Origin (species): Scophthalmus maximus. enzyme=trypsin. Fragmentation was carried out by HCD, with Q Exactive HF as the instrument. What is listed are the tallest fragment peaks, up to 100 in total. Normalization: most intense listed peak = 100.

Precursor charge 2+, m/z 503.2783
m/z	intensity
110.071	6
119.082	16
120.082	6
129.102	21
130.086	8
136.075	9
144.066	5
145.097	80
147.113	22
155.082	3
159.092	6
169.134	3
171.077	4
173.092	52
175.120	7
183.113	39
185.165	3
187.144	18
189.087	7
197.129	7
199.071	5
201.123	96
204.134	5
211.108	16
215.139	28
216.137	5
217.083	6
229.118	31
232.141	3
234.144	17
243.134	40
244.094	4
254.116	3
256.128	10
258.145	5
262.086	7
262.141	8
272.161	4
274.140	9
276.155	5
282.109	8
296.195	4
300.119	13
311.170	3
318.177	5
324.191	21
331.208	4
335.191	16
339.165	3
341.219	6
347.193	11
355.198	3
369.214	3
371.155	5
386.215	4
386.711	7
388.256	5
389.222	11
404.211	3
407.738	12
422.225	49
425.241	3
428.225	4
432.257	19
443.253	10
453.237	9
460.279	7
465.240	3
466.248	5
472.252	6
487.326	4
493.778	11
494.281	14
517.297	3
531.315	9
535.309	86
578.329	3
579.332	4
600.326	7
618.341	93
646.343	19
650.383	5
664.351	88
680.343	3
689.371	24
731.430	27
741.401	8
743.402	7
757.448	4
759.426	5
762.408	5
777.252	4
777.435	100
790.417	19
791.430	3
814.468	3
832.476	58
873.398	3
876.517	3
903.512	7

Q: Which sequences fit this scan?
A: EVLELSTSK
Match confidence: confident, 99%

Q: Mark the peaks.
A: y7 (777.435), a2 (201.123), y6 (664.351), y5 (535.309), y4 (422.225), int. LE (243.134), b2 (229.118), int. LE-CO (215.139), y1 (147.113), b3-H2O (324.191), y1-H2O (129.102), y6-H2O (646.343), y2 (234.144), y3 (335.191), b2-H2O (211.108), y7++ (389.222), int. LELS (443.253), b4-H2O (453.237), y1-NH3 (130.086), int. ST (189.087), y7-H2O (759.426), y2-H2O (216.137), int. ST-H2O (171.077), y5-H2O (517.297), y4-H2O (404.211)
Likely also present: DTTAWTVGR, 2+, precursor 503.75. Ions: y1 (175.120), b2 (217.083), y2 (232.141), y3 (331.208), y4 (432.257), y6 (689.371), y7 (790.417)